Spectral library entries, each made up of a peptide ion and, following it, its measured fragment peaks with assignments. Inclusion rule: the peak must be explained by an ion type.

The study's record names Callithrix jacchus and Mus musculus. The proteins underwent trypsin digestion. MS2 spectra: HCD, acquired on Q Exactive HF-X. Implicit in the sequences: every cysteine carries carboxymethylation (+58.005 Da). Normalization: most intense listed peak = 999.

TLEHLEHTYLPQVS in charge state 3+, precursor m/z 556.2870
136.075	999 = Imm-Y
187.108	124 = y2-18
187.144	215 = a2
197.128	205 = b2-18
205.117	191 = y2
215.138	525 = b2
315.167	279 = y3-18
472.234	97 = b8-18^2+
481.239	238 = b4
553.765	92 = b9-18^2+
562.769	241 = b9^2+
594.317	124 = b5
619.309	171 = b10^2+
723.356	115 = b6
1124.532	151 = b9
1237.613	275 = b10
Assignment confidence: 99%